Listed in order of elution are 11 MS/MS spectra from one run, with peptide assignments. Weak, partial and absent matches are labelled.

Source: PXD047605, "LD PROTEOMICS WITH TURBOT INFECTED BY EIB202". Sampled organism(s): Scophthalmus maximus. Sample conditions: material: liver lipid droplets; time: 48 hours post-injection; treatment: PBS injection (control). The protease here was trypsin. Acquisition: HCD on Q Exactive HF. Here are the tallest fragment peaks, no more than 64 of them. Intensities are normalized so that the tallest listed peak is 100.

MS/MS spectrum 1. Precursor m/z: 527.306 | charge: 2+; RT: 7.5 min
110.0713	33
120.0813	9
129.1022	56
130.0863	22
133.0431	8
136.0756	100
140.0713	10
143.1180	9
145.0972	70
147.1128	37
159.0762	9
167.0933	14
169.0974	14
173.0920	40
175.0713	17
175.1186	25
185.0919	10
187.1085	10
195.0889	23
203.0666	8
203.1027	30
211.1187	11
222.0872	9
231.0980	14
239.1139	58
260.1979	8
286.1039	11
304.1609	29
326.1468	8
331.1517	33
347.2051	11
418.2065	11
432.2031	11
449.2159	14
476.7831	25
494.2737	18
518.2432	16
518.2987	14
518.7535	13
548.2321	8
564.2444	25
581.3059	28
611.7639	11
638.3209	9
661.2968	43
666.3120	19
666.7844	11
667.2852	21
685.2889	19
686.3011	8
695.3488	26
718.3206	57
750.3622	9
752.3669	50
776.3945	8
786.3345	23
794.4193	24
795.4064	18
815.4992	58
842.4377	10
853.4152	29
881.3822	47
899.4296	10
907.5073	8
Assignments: 110.0713 [imm H], 129.1022 [y1-H2O], 130.0863 [y1-NH3], 147.1128 [y1], 211.1187 [a2], 239.1139 [b2], 260.1979 [y2], 326.1468 [b3], 476.7831 [y9^2+], 518.2987 [precursor-H2O^2+], 794.4193 [b8], 815.4992 [y8], 907.5073 [b9]
Top hit: THSQVVAAIK [99%]
Theoretical neutral mass: 1052.5978 Da
Apparently also in the isolation window: DSTGNSFATR (2+, m/z 528.24): 175.1186 [y1], 203.0666 [b2], 347.2051 [y3], 494.2737 [y4], 581.3059 [y5], 695.3488 [y6], 752.3669 [y7], 853.4152 [y8]

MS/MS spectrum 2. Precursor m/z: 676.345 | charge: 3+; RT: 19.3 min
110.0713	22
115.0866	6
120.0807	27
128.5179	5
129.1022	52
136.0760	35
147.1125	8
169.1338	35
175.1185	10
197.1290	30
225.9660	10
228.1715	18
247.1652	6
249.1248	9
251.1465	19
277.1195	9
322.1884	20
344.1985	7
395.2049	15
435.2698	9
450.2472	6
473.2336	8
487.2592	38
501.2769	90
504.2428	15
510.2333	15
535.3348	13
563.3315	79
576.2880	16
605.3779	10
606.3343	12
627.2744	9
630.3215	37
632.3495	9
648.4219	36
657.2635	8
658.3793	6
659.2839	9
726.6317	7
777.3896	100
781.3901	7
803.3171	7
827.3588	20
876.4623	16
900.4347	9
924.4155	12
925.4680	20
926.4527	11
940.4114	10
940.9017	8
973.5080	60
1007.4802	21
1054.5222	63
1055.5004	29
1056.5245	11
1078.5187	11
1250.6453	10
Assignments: 120.0807 [imm F], 169.1338 [internal PV-CO], 175.1185 [y1], 197.1290 [internal PV], 228.1715 [b2], 249.1248 [internal FE-CO], 251.1465 [y5^2+], 277.1195 [internal FE], 344.1985 [internal PVF], 487.2592 [y9^2+], 501.2769 [y5], 576.2880 [b11^2+], 627.2744 [internal PAQQSD], 630.3215 [y6], 777.3896 [y7], 876.4623 [y8], 900.4347 [y17^2+], 925.4680 [b9], 973.5080 [y9], 1054.5222 [b10], 1250.6453 [b12]
Top hit: VKPAQQSDAEPVFEPATGR [90%]
Theoretical neutral mass: 2026.0120 Da

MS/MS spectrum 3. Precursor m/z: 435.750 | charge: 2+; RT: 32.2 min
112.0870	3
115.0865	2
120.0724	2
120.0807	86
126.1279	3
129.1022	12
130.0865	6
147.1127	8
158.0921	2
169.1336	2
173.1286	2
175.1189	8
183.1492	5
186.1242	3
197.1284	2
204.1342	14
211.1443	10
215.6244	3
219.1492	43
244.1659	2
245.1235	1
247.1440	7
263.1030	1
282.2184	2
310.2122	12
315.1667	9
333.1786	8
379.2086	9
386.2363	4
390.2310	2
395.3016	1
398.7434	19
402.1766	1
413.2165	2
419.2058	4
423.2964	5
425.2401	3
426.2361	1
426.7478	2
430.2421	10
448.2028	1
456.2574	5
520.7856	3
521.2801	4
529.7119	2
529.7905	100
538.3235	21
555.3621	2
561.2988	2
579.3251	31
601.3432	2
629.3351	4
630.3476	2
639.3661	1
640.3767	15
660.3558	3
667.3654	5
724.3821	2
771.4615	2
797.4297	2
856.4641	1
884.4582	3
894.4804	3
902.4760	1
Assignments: 129.1022 [y1-H2O], 130.0865 [y1-NH3], 147.1127 [y1], 183.1492 [a2], 211.1443 [b2], 282.2184 [a3], 310.2122 [b3], 379.2086 [y7^2+], 425.2401 [b4], 426.7478 [precursor-H2O^2+], 660.3558 [y6], 724.3821 [b7]
Top hit: LPVDEAVK [90%]
Theoretical neutral mass: 869.4858 Da

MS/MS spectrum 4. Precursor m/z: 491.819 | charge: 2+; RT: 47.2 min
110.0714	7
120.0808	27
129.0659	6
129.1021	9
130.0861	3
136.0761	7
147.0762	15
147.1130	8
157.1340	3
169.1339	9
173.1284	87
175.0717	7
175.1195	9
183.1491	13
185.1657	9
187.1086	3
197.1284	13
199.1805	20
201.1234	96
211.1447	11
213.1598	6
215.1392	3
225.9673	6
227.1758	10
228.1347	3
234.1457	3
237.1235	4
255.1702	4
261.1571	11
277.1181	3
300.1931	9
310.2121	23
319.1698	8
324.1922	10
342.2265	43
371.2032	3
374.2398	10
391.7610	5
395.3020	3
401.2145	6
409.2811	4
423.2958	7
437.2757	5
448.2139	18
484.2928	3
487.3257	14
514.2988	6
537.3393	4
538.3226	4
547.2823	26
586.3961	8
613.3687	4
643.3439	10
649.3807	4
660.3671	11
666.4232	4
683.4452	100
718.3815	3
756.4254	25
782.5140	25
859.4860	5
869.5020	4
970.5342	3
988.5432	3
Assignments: 129.1021 [y1-H2O], 130.0861 [y1-NH3], 147.1130 [y1], 169.1339 [internal VP-CO], 173.1284 [a2], 185.1657 [internal IV-CO], 197.1284 [internal VP], 199.1805 [internal LL-CO], 201.1234 [b2], 213.1598 [internal IV], 227.1758 [internal LL], 228.1347 [internal LN], 261.1571 [y2], 300.1931 [b3], 310.2121 [internal IVP], 342.2265 [y6^2+], 374.2398 [y3], 391.7610 [y7^2+], 409.2811 [internal IVPV], 423.2958 [internal PVLL], 487.3257 [y4], 537.3393 [internal PVLLN], 586.3961 [y5], 666.4232 [y6-NH3], 683.4452 [y6], 782.5140 [y7]
Top hit: SIVPVLLNK [99%]
Theoretical neutral mass: 981.6223 Da

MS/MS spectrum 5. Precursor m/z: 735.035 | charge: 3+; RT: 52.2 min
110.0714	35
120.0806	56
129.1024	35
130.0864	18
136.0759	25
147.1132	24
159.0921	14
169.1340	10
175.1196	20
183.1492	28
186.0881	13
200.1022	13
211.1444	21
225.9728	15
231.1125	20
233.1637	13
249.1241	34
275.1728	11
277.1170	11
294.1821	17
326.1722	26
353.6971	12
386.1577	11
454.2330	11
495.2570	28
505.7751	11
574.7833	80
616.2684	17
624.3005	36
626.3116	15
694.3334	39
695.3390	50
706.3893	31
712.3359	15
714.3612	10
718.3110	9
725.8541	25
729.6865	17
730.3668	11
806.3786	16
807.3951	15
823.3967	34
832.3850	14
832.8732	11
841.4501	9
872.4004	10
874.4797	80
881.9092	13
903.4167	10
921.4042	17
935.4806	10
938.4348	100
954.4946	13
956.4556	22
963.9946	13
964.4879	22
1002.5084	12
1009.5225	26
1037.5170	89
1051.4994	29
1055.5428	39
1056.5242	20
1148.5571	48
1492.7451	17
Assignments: 110.0714 [imm H], 120.0806 [imm F], 129.1024 [y1-H2O], 130.0864 [y1-NH3], 136.0759 [imm Y], 147.1132 [y1], 183.1492 [internal PL-CO], 186.0881 [internal AN], 200.1022 [internal QA], 211.1444 [internal PL], 249.1241 [a2], 275.1728 [y2], 277.1170 [b2], 326.1722 [internal PLD], 454.2330 [internal PLDQ], 495.2570 [y4], 574.7833 [y10^2+], 624.3005 [y5], 694.3334 [b6-H2O], 695.3390 [y6], 712.3359 [b6], 806.3786 [y7-NH3], 823.3967 [y7], 921.4042 [y8-NH3], 938.4348 [y8], 956.4556 [b8], 963.9946 [y17^2+], 964.4879 [y17^2+ isotope], 1037.5170 [y18^2+], 1051.4994 [y9], 1055.5428 [b9], 1148.5571 [y10]
Top hit: EFANIHPFVPLDQAEGYQK [99%]
Theoretical neutral mass: 2202.0746 Da

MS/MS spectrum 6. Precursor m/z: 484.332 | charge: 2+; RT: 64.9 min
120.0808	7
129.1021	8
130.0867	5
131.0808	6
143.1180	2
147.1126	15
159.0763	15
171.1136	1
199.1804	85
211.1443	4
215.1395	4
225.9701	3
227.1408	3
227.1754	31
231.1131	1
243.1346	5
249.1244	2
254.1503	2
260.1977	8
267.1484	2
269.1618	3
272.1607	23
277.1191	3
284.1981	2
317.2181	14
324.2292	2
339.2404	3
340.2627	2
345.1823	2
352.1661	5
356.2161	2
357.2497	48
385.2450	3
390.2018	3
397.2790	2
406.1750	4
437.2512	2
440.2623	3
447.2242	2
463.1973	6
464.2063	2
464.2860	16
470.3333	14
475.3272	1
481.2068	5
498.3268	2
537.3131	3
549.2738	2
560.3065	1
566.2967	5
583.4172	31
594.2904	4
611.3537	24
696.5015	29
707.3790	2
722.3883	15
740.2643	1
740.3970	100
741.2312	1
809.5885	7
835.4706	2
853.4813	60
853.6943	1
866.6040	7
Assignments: 129.1021 [y1-H2O], 130.0867 [y1-NH3], 131.0808 [a2], 147.1126 [y1], 159.0763 [b2], 254.1503 [b3-H2O], 260.1977 [y2], 272.1607 [b3], 284.1981 [internal GLI], 324.2292 [internal LLP], 339.2404 [y3-H2O], 357.2497 [y3], 385.2450 [b4], 397.2790 [internal GLIL], 470.3333 [y4], 475.3272 [precursor-H2O^2+], 498.3268 [b5], 583.4172 [y5], 696.5015 [y6], 809.5885 [y7], 866.6040 [y8]
Top hit: TGLILLPLK [99%]
Theoretical neutral mass: 966.6478 Da
Apparently also in the isolation window: ILEFFGLK (2+, m/z 483.79): 227.1754 [b2], 317.2181 [y3], 356.2161 [b3], 464.2860 [y4], 611.3537 [y5], 707.3790 [b6], 740.3970 [y6], 853.4813 [y7]

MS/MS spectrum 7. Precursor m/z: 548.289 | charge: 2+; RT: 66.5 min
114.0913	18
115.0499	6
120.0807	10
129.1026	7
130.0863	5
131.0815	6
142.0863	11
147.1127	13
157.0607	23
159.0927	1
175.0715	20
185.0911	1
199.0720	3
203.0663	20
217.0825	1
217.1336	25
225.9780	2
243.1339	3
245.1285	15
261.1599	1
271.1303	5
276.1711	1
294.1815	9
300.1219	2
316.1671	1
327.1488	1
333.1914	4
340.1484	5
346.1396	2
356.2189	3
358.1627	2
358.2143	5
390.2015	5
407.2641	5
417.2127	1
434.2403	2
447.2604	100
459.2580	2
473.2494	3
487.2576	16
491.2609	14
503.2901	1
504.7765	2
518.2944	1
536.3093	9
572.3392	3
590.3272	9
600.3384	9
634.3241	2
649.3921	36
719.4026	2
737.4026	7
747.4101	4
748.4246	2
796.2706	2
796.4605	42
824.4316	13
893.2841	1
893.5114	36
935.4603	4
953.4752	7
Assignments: 120.0807 [imm F], 129.1026 [y1-H2O], 130.0863 [y1-NH3], 147.1127 [y1], 175.0715 [a2], 203.0663 [b2], 217.1336 [internal PF-CO], 243.1339 [internal LE], 245.1285 [internal PF], 261.1599 [internal FL], 276.1711 [y2-H2O], 294.1815 [y2], 300.1219 [b3], 356.2189 [internal LEI], 358.2143 [internal PFL], 390.2015 [internal FLE], 407.2641 [y3], 447.2604 [y7^2+], 487.2576 [internal PFLE], 503.2901 [internal FLEI], 504.7765 [y8^2+], 518.2944 [y4-H2O], 536.3093 [y4], 600.3384 [internal PFLEI], 649.3921 [y5], 747.4101 [internal PFLEIF], 796.4605 [y6], 893.5114 [y7]
Top hit: SDPFLEIFK [99%]
Theoretical neutral mass: 1094.5648 Da

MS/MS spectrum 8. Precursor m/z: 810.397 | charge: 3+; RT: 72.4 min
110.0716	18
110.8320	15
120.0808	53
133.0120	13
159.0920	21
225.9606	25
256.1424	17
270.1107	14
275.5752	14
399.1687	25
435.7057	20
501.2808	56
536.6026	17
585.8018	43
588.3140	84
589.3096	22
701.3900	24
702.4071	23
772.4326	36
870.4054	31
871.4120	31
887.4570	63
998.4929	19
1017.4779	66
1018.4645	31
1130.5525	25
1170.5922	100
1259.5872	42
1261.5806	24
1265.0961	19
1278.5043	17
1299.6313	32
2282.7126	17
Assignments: 110.0716 [imm H], 120.0808 [imm F], 159.0920 [imm W], 399.1687 [internal PWD], 435.7057 [b7^2+], 501.2808 [y4], 585.8018 [y10^2+], 588.3140 [y5], 701.3900 [y6], 772.4326 [y7], 870.4054 [b7], 871.4120 [b7 isotope], 887.4570 [y8], 1017.4779 [b8], 1130.5525 [b9], 1170.5922 [y10], 1259.5872 [b10], 1299.6313 [y11]
Top hit: MHVTLC(+57.02)QFIEPWDALSPTQR [90%]
Theoretical neutral mass: 2428.1668 Da

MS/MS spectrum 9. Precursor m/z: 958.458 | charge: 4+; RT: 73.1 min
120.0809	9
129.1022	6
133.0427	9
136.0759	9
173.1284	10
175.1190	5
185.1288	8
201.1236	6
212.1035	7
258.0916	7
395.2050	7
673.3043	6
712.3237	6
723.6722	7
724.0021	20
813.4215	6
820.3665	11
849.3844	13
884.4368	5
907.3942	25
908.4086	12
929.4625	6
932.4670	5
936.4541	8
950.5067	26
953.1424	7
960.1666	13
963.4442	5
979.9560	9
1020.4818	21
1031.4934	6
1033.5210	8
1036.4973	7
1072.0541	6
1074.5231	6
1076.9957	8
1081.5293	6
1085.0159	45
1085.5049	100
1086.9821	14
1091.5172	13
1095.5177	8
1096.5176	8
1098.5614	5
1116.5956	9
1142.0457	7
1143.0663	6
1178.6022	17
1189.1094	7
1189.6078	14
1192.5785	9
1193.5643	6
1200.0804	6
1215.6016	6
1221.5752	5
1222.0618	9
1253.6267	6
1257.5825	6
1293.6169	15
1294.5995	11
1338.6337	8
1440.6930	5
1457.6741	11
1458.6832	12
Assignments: 120.0809 [imm F], 133.0427 [imm C(cam)], 136.0759 [imm Y], 175.1190 [y1], 185.1288 [b2], 723.6722 [y20^3+], 1085.0159 [y20^2+], 1095.5177 [y9], 1096.5176 [y9 isotope], 1116.5956 [b11], 1221.5752 [y22^2+], 1457.6741 [y13], 1458.6832 [y13 isotope]
Top hit: LATPVVFSDSVMAAC(+57.02)LPNSGDIQPHGAPC(+57.02)YVTGWGR [60%]
Apparently also in the isolation window: TVGTGVQHGIPMPC(+57.02)FTTALSFYDGYR (3+, m/z 959.12): 201.1236 [b2], 395.2050 [y3], 820.3665 [y6], 907.3942 [y7], 950.5067 [b10], 1020.4818 [y8], 1091.5172 [y9], 1178.6022 [b12], 1293.6169 [y11], 1440.6930 [y12]

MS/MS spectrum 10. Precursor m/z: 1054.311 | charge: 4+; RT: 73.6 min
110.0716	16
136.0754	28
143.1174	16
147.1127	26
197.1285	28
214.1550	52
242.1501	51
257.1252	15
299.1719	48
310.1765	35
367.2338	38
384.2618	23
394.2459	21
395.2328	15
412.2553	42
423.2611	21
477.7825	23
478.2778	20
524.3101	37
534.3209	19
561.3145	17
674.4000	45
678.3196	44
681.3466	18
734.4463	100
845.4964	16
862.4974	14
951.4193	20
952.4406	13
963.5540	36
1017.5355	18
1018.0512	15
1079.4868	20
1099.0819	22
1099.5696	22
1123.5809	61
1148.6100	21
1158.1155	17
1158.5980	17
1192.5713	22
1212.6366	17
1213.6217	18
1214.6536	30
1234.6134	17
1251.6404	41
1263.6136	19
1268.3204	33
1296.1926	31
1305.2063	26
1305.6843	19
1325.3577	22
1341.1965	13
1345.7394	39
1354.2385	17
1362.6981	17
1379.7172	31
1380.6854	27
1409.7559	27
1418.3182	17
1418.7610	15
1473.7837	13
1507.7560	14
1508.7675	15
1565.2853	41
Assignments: 110.0716 [imm H], 136.0754 [imm Y], 147.1127 [y1], 197.1285 [internal PV], 214.1550 [a2], 242.1501 [b2], 257.1252 [internal QQ], 299.1719 [b3], 310.1765 [y2], 367.2338 [internal GIPV], 384.2618 [a4], 394.2459 [b4-H2O], 395.2328 [b4-NH3], 412.2553 [b4], 423.2611 [y3], 477.7825 [b9-H2O^2+], 478.2778 [b9-NH3^2+], 524.3101 [y4], 534.3209 [b10-H2O^2+], 561.3145 [internal PVVQH], 674.4000 [internal PVVQHL], 681.3466 [y11-H2O^2+], 734.4463 [y6], 862.4974 [y7], 963.5540 [y8], 1123.5809 [y9], 1158.1155 [b22-NH3^2+], 1214.6536 [b23-NH3^2+], 1234.6134 [y10-NH3], 1251.6404 [y10], 1268.3204 [y33^3+], 1296.1926 [b24-NH3^2+], 1354.2385 [b25^2+], 1409.7559 [b26-NH3^2+], 1473.7837 [b27-NH3^2+], 1507.7560 [y12], 1508.7675 [y12 isotope], 1565.2853 [y27^2+]
Top hit: QLGIPVVQHLPGVGSNLQDHLELYVQQQC(+57.02)TQPITLYK [90%]
Theoretical neutral mass: 4213.1994 Da

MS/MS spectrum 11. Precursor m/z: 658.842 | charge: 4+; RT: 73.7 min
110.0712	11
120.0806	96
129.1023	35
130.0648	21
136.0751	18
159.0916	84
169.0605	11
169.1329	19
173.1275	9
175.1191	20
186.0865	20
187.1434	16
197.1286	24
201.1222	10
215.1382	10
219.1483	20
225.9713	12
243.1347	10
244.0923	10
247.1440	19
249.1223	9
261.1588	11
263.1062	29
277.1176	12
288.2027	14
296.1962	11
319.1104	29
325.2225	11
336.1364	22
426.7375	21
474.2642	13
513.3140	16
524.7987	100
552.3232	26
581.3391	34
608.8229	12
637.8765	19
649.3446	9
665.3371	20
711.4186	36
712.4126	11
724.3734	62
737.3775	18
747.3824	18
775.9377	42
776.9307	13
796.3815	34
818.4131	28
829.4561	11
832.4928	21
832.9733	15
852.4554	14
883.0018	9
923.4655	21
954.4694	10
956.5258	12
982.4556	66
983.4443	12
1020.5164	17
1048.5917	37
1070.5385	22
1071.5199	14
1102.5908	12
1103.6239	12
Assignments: 110.0712 [imm H], 120.0806 [imm F], 136.0751 [imm Y], 169.0605 [b2-NH3], 169.1329 [internal PV-CO], 175.1191 [y1], 186.0865 [b2], 187.1434 [internal TL-CO], 197.1286 [internal PV], 215.1382 [internal TL], 243.1347 [internal LE], 244.0923 [internal NE], 249.1223 [internal FT], 261.1588 [internal FL], 277.1176 [internal EF], 325.2225 [internal PVK], 426.7375 [y7^2+], 524.7987 [y9^2+], 581.3391 [y10^2+], 637.8765 [y11^2+], 711.4186 [y12^2+], 724.3734 [y6], 775.9377 [y13^2+], 883.0018 [y15^2+], 956.5258 [y16^2+], 1048.5917 [y9], 1102.5908 [y18^2+]
Top hit: GQNEYEFTLEFLLPVKPEVSHR [99%]
Theoretical neutral mass: 2631.3333 Da